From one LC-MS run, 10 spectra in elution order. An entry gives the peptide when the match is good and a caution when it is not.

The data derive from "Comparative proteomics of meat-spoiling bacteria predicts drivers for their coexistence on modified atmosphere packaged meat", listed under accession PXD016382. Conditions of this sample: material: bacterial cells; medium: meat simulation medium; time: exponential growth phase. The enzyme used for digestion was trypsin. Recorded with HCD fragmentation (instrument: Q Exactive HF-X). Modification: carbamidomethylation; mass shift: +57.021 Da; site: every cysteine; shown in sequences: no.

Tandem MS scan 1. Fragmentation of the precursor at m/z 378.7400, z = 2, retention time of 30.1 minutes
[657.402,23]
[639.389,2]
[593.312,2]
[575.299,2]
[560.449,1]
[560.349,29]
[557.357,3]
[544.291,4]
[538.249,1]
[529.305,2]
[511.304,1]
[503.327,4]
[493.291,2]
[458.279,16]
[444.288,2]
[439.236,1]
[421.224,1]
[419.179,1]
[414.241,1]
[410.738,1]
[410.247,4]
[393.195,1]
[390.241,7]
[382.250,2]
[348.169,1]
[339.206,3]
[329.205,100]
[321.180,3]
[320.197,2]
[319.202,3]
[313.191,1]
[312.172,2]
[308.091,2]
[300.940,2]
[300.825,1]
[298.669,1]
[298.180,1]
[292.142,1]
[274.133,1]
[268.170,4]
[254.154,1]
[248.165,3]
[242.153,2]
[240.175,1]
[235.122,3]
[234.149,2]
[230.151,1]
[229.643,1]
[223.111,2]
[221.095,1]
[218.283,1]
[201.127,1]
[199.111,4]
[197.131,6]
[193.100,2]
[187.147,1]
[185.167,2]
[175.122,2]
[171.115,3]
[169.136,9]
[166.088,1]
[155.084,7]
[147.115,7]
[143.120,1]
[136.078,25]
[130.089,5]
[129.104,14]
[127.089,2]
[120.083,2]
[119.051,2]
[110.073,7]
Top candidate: VPGIAATK (near certain, 99%)
PTMs: none | Formula: C34H61N9O10 | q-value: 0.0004 | Neutral mass: 755.465 Da
Fragment annotation:
internal-PG-CO 127.089
y1-H2O 129.104
y1-NH3 130.089
internal-GI-CO 143.120
y1 147.115
internal-PG 155.084
a2 169.136
internal-GI 171.115
b2 197.131
y2-H2O 230.151
internal-GIA 242.153
y2 248.165
b3 254.154
internal-PGI 268.170
internal-GIAA 313.191
y3 319.202
y7-H2O^2 320.197
y7^2 329.205
internal-PGIA 339.206
y4 390.241
internal-PGIAA 410.247
y5 503.327
y6 560.349
y7-H2O 639.389
y7 657.402

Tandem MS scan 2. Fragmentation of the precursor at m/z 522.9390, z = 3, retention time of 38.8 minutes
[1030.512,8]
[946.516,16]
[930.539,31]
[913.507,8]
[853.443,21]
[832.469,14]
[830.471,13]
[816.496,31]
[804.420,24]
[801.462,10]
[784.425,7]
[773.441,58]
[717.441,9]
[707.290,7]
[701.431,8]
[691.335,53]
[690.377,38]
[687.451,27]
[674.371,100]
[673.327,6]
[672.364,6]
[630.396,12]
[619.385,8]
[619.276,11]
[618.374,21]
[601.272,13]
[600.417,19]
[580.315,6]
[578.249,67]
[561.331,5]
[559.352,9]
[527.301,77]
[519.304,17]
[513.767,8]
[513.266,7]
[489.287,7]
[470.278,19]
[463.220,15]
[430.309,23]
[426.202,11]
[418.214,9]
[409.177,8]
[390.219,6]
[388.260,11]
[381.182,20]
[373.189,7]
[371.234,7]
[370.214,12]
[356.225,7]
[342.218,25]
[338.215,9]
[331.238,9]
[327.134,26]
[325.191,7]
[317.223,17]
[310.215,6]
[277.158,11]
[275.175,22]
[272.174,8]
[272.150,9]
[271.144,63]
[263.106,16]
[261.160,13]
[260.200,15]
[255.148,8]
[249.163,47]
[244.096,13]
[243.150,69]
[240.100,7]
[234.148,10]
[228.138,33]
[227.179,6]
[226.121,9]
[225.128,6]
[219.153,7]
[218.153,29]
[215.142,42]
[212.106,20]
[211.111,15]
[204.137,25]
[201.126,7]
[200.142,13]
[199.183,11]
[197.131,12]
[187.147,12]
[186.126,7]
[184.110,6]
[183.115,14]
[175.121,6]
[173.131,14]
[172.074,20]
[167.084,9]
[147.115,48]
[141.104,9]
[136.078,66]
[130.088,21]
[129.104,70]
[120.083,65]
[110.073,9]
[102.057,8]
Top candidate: KMEETFGNAEVIAK (very likely, 90%)
PTMs: none | Formula: C68H111N17O23S | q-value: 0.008 | Neutral mass: 1565.795 Da
Fragment annotation:
imm E 102.057
imm F 120.083
y1-H2O 129.104
y1-NH3 130.088
y1 147.115
y2-H2O 200.142
y2-NH3 201.126
y2 218.153
y3 331.238
y4 430.309
y5 559.352
b5-H2O 601.272
y6 630.396
y8-NH3 784.425
y8 801.462
Likely also present: GGGVVFGPTPR/2 at m/z 522.29, with b3 172.074, y1 175.121, b4 271.144, y2 272.174, b5 370.214, y4 470.278, y5 527.301, y6 674.371, y7 773.441

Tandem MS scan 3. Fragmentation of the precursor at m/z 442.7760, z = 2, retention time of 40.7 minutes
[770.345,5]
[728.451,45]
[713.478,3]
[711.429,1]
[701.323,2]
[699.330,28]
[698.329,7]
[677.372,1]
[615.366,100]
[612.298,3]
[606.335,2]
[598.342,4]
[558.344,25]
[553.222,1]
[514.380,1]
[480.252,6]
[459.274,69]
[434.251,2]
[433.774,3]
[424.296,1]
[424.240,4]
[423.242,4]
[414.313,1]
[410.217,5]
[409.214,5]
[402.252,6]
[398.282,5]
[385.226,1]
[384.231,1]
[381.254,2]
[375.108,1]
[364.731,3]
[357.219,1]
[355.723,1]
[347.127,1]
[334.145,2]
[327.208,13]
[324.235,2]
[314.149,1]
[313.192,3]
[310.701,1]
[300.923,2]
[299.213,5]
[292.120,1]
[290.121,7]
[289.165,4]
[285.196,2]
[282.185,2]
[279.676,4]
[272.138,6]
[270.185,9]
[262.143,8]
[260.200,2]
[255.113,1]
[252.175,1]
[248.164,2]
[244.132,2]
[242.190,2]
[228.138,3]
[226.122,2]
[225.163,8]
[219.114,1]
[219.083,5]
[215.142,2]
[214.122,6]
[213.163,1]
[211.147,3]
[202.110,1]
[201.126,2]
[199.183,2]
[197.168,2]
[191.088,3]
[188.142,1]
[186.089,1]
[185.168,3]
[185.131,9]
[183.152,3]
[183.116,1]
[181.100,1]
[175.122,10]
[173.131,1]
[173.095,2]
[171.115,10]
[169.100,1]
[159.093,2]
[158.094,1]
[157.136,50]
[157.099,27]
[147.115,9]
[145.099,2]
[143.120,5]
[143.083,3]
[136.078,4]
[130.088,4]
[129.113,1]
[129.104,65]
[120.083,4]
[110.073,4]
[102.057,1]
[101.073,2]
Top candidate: GVLGVGINR (near certain, 99%)
PTMs: none | Formula: C38H69N13O11 | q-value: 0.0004 | Neutral mass: 883.537 Da
Fragment annotation:
a2 129.104
internal-LG-CO 143.120
b2 157.099
y1-NH3 158.094
internal-LG 171.115
y1 175.122
internal-VL-CO 185.168
internal-VL 213.163
internal-GVG 214.122
internal-IN 228.138
a3 242.190
b3-H2O 252.175
b3 270.185
y2-NH3 272.138
y5^2 279.676
y2 289.165
a4 299.213
b4 327.208
y7^2 364.731
internal-VGIN 384.231
y3-NH3 385.226
y3 402.252
prec-H2O^2 433.774
y4 459.274
y5 558.344
y6-NH3 598.342
y6 615.366
y7-NH3 711.429
y7 728.451

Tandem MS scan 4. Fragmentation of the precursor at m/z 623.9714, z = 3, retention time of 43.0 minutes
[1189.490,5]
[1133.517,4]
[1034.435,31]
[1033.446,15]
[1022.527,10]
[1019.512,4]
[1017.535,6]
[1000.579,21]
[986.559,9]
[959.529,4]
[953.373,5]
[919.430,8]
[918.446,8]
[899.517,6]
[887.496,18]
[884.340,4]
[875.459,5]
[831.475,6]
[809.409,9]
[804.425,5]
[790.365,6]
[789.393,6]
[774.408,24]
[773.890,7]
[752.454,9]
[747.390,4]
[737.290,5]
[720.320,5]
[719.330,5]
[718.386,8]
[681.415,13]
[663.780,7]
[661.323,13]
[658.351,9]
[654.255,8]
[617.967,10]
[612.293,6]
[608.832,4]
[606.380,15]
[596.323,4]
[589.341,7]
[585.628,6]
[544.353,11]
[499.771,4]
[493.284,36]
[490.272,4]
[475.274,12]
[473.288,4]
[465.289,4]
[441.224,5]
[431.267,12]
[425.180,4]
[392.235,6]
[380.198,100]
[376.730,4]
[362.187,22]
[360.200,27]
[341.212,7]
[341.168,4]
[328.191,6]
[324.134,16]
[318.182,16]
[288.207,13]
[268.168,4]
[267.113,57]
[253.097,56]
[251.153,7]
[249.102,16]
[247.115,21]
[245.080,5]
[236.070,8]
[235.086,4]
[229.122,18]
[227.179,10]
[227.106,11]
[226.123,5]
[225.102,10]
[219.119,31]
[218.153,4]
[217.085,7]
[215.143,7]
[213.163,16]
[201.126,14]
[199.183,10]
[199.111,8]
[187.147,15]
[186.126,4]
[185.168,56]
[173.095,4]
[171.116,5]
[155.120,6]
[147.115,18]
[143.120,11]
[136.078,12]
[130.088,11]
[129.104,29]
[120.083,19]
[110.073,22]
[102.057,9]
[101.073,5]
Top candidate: DHATNDTESFAHLIGNK (near certain, 99%)
PTMs: none | Formula: C79H120N24O29 | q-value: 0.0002 | Taxon: Carnobacterium divergens | Neutral mass: 1868.892 Da
Fragment annotation:
imm E 102.057
imm H 110.073
imm F 120.083
y1-H2O 129.104
y1-NH3 130.088
y1 147.115
a2 225.102
b2-H2O 235.086
b2 253.097
y3 318.182
b3 324.134
y6^2 341.212
y7^2 376.730
b4 425.180
y4 431.267
y5 544.353
y16^3 585.628
y11^2 608.832
prec-H2O^3 617.967
b6 654.255
b12^2 663.780
y6 681.415
b13^2 720.320
b7-H2O 737.290
y7 752.454
y14^2 773.890
y15^2 809.409
b8 884.340
y8 899.517
b9-H2O 953.373
y9 986.559
b11 1189.490
Likely also present: M(ox)VLILAQDEAK/2 at m/z 623.85, with y2 218.153, b2 247.115, b3 360.200, b4 473.288, y6 661.323, y7 774.408, y8 887.496, y9 1000.579

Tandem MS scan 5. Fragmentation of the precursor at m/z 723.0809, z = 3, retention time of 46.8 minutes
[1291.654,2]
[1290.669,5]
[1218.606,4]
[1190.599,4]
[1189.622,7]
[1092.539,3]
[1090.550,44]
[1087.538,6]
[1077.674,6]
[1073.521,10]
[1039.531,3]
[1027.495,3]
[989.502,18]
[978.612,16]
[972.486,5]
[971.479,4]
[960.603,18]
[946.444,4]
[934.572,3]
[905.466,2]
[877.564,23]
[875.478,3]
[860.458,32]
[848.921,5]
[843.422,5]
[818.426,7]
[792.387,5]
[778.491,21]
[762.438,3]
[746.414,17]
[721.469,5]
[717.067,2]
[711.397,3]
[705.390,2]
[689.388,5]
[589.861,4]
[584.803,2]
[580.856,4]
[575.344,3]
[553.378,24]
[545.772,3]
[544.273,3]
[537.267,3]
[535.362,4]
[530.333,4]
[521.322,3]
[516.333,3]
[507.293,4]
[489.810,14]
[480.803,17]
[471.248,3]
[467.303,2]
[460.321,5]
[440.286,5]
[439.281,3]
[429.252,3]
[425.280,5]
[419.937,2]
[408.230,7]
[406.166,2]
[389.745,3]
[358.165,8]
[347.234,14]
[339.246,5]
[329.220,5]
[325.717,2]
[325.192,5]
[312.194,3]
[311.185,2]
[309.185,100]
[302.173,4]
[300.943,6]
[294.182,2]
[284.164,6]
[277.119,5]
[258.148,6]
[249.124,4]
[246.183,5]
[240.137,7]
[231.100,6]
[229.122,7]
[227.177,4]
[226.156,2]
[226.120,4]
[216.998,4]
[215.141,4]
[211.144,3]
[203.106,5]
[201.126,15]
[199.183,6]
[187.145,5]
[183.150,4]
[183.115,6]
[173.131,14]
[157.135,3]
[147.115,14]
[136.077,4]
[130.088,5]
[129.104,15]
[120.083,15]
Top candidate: KPITIPAGVTVTENGNDITVK (near certain, 99%)
PTMs: none | Formula: C95H163N25O32 | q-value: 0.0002 | Taxon: Carnobacterium divergens | Neutral mass: 2166.221 Da
Fragment annotation:
y1-H2O 129.104
y1-NH3 130.088
y1 147.115
internal-VT-CO 173.131
internal-VT-H2O 183.115
internal-PI-CO 183.150
internal-IT-CO 187.145
internal-VT 201.126
internal-TE-CO 203.106
internal-PI 211.144
internal-IT 215.141
internal-PAG 226.120
b2 226.156
internal-DI 229.122
internal-TE 231.100
internal-GVT-H2O 240.137
y2 246.183
internal-GVT 258.148
internal-TVT-H2O 284.164
internal-PIT-H2O 294.182
internal-TVT 302.173
internal-PIT 312.194
internal-PAGV 325.192
b6^2 325.717
y3-H2O 329.220
b3 339.246
y3 347.234
b8^2 389.745
internal-PITI 425.280
b9^2 439.281
b4 440.286
y4 460.321
b10-H2O^2 480.803
b10^2 489.810
b11-H2O^2 530.333
b5-H2O 535.362
y10-NH3^2 537.267
y10^2 545.772
b5 553.378
y5 575.344
b12-H2O^2 580.856
b12^2 589.861
y6 689.388
b14^2 711.397
prec-H2O^3 717.067
b7 721.469
y7 746.414
b8 778.491
y8-NH3 843.422
y8 860.458
b9 877.564
b10-H2O 960.603
y9-H2O 971.479
y9-NH3 972.486
b10 978.612
y9 989.502
y10-NH3 1073.521
b11 1077.674
y10 1090.550
y11 1189.622
y12 1290.669

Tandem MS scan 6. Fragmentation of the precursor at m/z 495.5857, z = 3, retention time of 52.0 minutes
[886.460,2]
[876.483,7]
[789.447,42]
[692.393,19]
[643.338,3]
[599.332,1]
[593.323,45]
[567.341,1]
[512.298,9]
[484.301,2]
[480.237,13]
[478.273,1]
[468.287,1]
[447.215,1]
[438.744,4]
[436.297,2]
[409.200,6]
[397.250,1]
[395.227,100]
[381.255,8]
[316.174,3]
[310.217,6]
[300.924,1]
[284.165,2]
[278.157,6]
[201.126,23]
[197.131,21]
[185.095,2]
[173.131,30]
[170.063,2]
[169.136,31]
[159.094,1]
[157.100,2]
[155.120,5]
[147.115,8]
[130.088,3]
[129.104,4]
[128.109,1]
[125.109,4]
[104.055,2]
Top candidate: WEVLNAIDHEMK (toss-up, 60%)
Neutral mass: 1483.735 Da
Fragment annotation:
imm M 104.055
y1-NH3 130.088
y1 147.115
imm W 159.094
y2 278.157

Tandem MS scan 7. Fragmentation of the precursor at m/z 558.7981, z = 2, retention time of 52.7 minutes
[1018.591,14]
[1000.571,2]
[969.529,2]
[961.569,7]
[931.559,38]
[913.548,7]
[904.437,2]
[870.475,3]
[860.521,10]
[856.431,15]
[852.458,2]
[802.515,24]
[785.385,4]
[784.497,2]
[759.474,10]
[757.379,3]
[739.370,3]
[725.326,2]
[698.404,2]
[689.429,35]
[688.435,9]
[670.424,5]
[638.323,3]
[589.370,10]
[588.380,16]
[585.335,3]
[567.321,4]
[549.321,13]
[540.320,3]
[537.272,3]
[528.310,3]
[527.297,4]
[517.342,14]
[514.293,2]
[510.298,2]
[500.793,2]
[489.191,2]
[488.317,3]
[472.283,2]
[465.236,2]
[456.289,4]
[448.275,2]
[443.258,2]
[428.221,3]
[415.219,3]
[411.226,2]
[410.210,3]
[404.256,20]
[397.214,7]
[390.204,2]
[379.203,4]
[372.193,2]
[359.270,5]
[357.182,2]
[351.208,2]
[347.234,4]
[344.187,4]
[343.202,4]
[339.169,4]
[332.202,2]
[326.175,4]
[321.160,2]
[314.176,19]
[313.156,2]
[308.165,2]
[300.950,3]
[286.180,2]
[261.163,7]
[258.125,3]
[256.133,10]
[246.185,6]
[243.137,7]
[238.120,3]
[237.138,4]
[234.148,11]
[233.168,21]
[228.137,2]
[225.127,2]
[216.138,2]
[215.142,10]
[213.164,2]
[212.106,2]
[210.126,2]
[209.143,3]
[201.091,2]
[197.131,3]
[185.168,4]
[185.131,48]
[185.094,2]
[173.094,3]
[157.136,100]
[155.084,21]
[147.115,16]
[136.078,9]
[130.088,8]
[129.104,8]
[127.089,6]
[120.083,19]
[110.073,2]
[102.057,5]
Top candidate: FIAFTFQDK (very likely, 90%)
PTMs: none | Formula: C55H77N11O14 | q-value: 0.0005 | Neutral mass: 1115.582 Da
Fragment annotation:
imm F 120.083
y1-H2O 129.104
y1-NH3 130.088
y1 147.115
a2 233.168
b2 261.163
b3 332.202
y3-H2O 372.193
y3 390.204
y4 537.272
y5 638.323
y6 785.385
y7 856.431
Likely also present: AIELTALGLSK/2 at m/z 558.34, with b2 185.131, y2 234.148, b3 314.176, y3 347.234, y4 404.256, y5 517.342, b5 528.310, y6 588.380, y7 689.429, y8 802.515, y9 931.559

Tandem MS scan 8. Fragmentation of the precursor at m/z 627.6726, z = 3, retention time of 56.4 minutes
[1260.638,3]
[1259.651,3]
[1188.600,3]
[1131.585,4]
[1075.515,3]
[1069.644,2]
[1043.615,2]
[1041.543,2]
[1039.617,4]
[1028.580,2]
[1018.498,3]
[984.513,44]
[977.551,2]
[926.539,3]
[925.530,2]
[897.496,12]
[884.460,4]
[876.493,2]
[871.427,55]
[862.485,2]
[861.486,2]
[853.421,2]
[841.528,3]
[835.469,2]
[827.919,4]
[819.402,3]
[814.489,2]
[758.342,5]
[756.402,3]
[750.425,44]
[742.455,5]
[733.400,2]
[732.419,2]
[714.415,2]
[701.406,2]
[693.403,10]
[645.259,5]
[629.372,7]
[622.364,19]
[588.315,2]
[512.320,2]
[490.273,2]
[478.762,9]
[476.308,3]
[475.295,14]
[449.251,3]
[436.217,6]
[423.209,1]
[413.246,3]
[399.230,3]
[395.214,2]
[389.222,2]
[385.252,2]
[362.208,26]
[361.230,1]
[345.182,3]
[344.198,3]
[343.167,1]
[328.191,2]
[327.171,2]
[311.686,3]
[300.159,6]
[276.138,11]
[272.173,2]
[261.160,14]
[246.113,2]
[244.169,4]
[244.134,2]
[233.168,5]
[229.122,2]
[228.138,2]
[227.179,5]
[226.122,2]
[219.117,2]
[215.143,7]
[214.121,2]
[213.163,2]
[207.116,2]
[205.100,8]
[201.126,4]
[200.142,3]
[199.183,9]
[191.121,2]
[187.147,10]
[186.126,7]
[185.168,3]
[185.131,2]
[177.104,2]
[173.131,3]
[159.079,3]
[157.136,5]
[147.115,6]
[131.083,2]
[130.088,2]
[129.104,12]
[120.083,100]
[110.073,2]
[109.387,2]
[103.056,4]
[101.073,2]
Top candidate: ILEREDDLFGAFITNK (near certain, 99%)
PTMs: none | Formula: C85H133N21O27 | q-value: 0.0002 | Taxon: Carnobacterium divergens | Neutral mass: 1879.996 Da
Fragment annotation:
imm F 120.083
y1-H2O 129.104
y1-NH3 130.088
y2^2 131.083
y1 147.115
internal-FG-CO 177.104
internal-IT-CO 187.147
internal-AF-CO 191.121
a2 199.183
internal-DL-CO 201.126
internal-FG 205.100
internal-IT 215.143
internal-AF 219.117
b2 227.179
internal-DL 229.122
y2-NH3 244.134
y2 261.160
internal-FGA 276.138
y5^2 311.686
y3-H2O 344.198
y3-NH3 345.182
y3 362.208
internal-LFGA 389.222
internal-FGAF 423.209
b7^2 436.217
y8^2 449.251
y4 475.295
y5 622.364
y6 693.403
y7-H2O 732.419
y7-NH3 733.400
y7 750.425
b6 756.402
y14-NH3^2 819.402
y14^2 827.919
b7-H2O 853.421
b7 871.427
y15^2 884.460
y8 897.496
b8 984.513
b9 1131.585
b10 1188.600
b11 1259.651
Likely also present: NLDVILGLENR/2 at m/z 628.36, with b2 228.138, b3 343.167, y5 588.315, y6 701.406, y7 814.489

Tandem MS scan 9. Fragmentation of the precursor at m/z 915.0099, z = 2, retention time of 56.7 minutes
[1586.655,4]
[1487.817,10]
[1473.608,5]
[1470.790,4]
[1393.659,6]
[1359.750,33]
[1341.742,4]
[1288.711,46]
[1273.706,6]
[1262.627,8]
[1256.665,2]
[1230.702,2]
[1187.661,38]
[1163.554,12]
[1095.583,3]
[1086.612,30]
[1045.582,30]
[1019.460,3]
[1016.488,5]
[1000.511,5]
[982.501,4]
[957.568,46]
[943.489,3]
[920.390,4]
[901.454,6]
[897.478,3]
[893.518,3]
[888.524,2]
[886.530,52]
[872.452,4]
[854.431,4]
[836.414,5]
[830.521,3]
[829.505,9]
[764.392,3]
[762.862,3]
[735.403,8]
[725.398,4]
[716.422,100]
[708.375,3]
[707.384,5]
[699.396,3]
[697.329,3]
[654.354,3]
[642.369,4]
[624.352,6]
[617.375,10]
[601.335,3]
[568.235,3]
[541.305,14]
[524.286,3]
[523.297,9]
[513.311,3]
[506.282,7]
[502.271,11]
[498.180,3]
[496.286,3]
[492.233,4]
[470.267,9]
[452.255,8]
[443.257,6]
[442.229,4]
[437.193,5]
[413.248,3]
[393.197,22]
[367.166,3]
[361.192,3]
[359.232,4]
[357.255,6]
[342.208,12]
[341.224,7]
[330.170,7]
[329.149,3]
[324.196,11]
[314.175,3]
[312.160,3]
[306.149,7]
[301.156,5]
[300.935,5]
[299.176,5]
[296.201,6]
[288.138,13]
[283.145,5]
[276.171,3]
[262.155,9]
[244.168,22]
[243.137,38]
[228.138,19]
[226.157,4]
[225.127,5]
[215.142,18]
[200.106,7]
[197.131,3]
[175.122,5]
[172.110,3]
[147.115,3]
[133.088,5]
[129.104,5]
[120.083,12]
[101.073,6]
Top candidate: ELVQATTEAGIPLIMSR (near certain, 99%)
PTMs: none | Formula: C79H137N21O26S | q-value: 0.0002 | Taxon: Carnobacterium divergens | Neutral mass: 1828.005 Da
Fragment annotation:
imm Q 101.073
internal-QA-CO 172.110
y1 175.122
internal-QA 200.106
a2 215.142
b2-H2O 225.127
internal-VQ 228.138
b2 243.137
y2 262.155
internal-QAT-H2O 283.145
internal-VQA 299.176
internal-QAT 301.156
b3-H2O 324.196
internal-LVQ 341.224
b3 342.208
y3 393.197
b4-H2O 452.255
b4 470.267
y4 506.282
a5 513.311
b5-H2O 523.297
b5 541.305
y6-NH3 699.396
y6 716.422
b7-H2O 725.398
y14-H2O^2 735.403
y7 829.505
b8-H2O 854.431
b8 872.452
y8 886.530
b9 943.489
y9 957.568
b10-H2O 982.501
b10 1000.511
y10 1086.612
b11-H2O 1095.583
y11 1187.661
y12 1288.711
y13-H2O 1341.742
y13 1359.750
y14-NH3 1470.790
y14 1487.817
Likely also present: GTFMMVFDHYEDLPK/2 at m/z 915.43, with y1 147.115, y2 244.168, b3 306.149, y3 357.255, b4 437.193, b5 568.235, y6 764.392, y7 901.454, y8 1016.488, y9 1163.554, y10 1262.627, y11 1393.659, b12 1473.608

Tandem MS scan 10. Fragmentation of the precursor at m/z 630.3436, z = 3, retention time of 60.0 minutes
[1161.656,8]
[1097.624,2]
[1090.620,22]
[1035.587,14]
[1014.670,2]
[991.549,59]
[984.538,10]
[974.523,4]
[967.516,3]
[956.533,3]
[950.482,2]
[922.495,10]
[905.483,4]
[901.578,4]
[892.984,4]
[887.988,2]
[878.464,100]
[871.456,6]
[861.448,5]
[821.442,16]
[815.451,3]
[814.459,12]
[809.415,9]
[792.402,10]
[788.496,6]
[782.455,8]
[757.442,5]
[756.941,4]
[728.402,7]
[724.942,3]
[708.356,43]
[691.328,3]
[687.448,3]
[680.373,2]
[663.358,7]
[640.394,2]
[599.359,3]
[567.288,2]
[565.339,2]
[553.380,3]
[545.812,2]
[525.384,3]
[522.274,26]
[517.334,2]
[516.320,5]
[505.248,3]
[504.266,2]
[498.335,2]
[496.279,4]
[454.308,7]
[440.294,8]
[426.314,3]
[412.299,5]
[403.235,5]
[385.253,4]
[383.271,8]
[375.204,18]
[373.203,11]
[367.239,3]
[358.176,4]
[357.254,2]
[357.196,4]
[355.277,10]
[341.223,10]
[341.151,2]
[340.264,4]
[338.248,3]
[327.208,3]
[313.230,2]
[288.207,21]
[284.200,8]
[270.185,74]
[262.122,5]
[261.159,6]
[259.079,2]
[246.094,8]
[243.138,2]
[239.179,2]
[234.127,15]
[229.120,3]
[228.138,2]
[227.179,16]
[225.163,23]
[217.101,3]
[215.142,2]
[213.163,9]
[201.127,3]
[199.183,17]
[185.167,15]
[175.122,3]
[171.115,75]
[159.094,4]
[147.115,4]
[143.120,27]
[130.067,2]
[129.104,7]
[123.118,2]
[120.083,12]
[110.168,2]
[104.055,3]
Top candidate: NFDLRPAGIIEM(ox)LDLR (very likely, 90%)
PTMs: oxidation on M12 | Formula: C83H137N23O25S | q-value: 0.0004 | Taxon: Carnobacterium divergens | Neutral mass: 1888.009 Da
Fragment annotation:
imm M 104.055
imm F 120.083
y1 175.122
a2 234.127
b2 262.122
y2 288.207
y3 403.235
y4 516.320
y5-CH4SO 599.359
y5 663.358
y13-CH4SO^2 724.942
y6-CH4SO 728.402
y13^2 756.941
y13^2 isotope 757.442
y14-CH4SO^2 782.455
y6 792.402
y14^2 814.459
b8 871.456
y15^2 887.988
y7 905.483
b9-NH3 967.516
b9 984.538
b10 1097.624
Likely also present: MNLLTGLGIVTK/2 at m/z 630.38, with y1 147.115, b2 246.094, y7 687.448, y8 788.496, y9 901.578, y10 1014.670